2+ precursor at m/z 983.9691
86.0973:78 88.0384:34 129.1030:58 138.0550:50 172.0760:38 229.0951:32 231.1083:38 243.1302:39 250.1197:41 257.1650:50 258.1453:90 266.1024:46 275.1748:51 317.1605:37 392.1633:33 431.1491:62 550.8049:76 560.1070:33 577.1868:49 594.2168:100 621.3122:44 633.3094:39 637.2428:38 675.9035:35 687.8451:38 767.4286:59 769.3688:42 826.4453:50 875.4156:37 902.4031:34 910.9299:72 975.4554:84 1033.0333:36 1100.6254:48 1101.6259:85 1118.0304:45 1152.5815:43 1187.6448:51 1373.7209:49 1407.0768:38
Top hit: SDNNYWSPHVHELLQK [fairly high, 90%]
Modifications: none; Precursor mass error: -4.9 ppm; Matched intensity: 53%; Cleavages seen: 7 of 15; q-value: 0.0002; Observed mass: 1965.924 Da; Cleavage: one end was not made by the enzyme
Fragment assignments:
m/z 275.1748: y2
m/z 767.4286: y6
m/z 1100.6254: y9
m/z 550.8049: y9(2+)
m/z 1187.6448: y10
m/z 1373.7209: y11
m/z 431.1491: b4
m/z 594.2168: b5
m/z 910.9299: b15(2+)
m/z 129.1030: y1-H2O
m/z 258.1453: y2-NH3
m/z 577.1868: b5-NH3
m/z 902.4031: b15-NH3(2+)
m/z 975.4554: precursor-NH3(2+)
m/z 229.0951: NN internal
m/z 243.1302: EL internal
m/z 86.0973: imm. L/I
m/z 88.0384: imm. D

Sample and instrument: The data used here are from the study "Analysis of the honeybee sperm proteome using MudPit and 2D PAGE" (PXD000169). In terms of species, the sample is from Apis mellifera. Conditions of this sample: material: sperm; time: adult male, 2-3 weeks after emergence; method: MudPIT, strong cation exchange then C18, Agilent QTOF. enzyme=trypsin.